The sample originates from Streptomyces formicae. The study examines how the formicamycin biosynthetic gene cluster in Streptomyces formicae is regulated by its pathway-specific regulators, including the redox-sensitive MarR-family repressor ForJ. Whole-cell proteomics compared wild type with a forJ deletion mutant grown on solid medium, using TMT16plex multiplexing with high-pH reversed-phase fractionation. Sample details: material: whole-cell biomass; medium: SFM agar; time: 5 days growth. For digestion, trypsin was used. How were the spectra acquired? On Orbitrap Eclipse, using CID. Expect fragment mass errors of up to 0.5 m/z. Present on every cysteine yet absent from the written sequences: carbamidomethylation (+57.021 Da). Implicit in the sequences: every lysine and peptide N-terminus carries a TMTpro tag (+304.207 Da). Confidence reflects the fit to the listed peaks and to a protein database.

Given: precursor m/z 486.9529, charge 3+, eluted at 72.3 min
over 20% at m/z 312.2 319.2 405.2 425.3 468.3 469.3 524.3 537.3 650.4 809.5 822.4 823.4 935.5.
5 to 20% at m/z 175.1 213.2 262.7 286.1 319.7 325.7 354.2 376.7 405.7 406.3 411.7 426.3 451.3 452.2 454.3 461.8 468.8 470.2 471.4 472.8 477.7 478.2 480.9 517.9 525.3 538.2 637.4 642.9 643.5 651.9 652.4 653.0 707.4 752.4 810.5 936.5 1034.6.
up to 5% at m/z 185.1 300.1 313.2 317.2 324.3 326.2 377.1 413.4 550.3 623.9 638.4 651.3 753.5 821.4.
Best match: TMLGDIVIHR (confidence 0.99)
Modifications: only the fixed ones; Monoisotopic mass: 1457.8349 Da; Bond coverage: 8 of 9; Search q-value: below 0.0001; Protein: DUF4097 domain-containing protein (KY5_5708, A0A291QGT9); Precursor neutral mass: 1457.837 Da
Peak identities: y4 524.3 | b5 822.4 | y3 425.3 | b2 537.3 | b3 650.4 | y2 312.2 | b5 iso1 823.4 | y7^2 405.2 | b6 935.5 | y7 809.5 | b6^2 468.3 | y5^2 319.2 | y4 iso1 525.3 | b7^2 517.9 | y3 iso1 426.3 | b9^2 642.9 | b3^2 325.7 | y5 637.4 | y4^2 262.7 | b4 707.4 | y6^2 376.7 | b2 iso1 538.2 | y1 175.1 | y6 752.4 | b5^2 411.7 | y8^2 461.8 | y7 iso1 810.5 | b6 iso1 936.5 | b7 1034.6 | y5 iso1 638.4 | b3 iso1 651.3 | y6 iso1 753.5